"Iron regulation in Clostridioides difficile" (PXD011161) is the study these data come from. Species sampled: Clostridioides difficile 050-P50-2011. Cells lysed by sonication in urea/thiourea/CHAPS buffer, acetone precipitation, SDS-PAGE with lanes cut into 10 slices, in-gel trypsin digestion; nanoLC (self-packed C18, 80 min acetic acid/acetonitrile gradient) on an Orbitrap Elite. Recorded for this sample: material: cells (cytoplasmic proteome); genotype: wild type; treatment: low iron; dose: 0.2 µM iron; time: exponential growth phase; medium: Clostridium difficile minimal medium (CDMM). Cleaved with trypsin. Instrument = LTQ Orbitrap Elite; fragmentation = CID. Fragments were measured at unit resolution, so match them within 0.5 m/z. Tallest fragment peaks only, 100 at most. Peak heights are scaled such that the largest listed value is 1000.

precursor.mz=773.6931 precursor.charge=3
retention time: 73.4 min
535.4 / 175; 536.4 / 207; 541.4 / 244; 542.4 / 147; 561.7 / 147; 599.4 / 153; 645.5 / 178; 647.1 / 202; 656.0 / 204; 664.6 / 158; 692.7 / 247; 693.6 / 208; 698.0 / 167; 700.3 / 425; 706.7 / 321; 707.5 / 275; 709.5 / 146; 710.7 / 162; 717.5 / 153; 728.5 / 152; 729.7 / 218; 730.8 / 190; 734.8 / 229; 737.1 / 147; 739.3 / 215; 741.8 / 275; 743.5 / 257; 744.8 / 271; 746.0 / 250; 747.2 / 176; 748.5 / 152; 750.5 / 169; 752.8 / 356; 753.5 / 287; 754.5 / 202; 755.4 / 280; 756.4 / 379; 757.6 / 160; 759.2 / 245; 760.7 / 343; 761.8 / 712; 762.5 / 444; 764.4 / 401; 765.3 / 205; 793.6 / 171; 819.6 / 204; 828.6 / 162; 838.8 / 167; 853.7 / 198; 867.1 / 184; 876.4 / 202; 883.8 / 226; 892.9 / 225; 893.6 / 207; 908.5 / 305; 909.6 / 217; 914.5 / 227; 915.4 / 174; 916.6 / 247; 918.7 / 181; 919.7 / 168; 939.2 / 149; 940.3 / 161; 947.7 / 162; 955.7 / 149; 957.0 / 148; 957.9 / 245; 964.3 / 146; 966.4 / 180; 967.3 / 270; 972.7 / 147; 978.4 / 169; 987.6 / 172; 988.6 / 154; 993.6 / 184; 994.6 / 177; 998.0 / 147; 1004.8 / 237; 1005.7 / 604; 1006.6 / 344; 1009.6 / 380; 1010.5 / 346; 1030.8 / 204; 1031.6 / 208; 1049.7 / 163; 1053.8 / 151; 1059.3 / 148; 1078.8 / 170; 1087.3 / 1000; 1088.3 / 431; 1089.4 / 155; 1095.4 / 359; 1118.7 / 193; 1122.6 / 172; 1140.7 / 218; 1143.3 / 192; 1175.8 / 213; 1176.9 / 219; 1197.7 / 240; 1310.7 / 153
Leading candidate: GFALM[Oxidation]DDSSSIGLTDEEFQIK (prob. 0.90)
Molecular formula: C100H155N23O38S
Precursor mass error: -2.1 ppm
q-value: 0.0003
Species: Clostridioides difficile
Neutral mass: 2318.057 Da
Residues the ladder does not order: G1-M5, D6-S9, S10-G12, D15-E16, F18-I20
Peaks accounted for: 535.4 y4; 536.4 b5; 599.4 b12 2+; 647.1 y11 2+ or b13-H2O 2+; 656.0 b13 2+; 664.6 y5; 706.7 b14 2+; 828.6 b16 2+; 892.9 b17 2+ or y16 2+; 908.5 y7; 909.6 y7 iso1; 940.3 b9; 966.4 b18 2+ or y17 2+; 1009.6 y8; 1087.3 b20 2+; 1122.6 y9; 1310.7 b13